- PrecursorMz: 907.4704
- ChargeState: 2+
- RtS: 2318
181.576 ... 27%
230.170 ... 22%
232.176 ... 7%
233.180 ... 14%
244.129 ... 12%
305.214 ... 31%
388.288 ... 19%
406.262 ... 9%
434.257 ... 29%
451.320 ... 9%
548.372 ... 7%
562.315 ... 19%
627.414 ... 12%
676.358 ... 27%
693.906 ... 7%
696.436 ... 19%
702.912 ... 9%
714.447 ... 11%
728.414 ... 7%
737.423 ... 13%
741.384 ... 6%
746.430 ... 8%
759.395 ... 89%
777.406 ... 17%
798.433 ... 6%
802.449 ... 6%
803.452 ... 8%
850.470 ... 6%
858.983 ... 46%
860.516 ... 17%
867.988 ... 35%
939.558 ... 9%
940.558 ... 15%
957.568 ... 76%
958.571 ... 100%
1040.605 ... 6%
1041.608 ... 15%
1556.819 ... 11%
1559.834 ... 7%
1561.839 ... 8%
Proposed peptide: [+304.2071]-EQNT[+79.9663]PPK[+304.2071]SPQ (good, 95%)
Mods: a TMTpro tag on the N-terminus, phosphorylation on T4 and a TMTpro tag on K7
Molecular formula: C63[13C]14H127N16[15N]4O27P
Monoisotopic mass: 1812.9268 Da
Precursor error: -0.3 ppm
Taxon: Mus musculus
Order taken from the database: P6-S8, P9-Q10
Peak annotations:
y2 244.129
y5 860.516
y6 957.568
b1 434.257
b2 562.315
b3 676.358
y4-NH3 746.430
y6-H2O 939.558
y7-H3PO4 1040.605
b4-H3PO4 759.395
a1 406.262
internal-PPK[+304.2071] 627.414
internal-PPK[+304.2071]S 714.447
intact tag 305.214

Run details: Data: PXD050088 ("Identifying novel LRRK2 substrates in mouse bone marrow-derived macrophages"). The sample under study is from Mus musculus. The proteins had been digested by trypsin. The measurements used Orbitrap Eclipse as the mass spectrometer and HCD for fragmentation.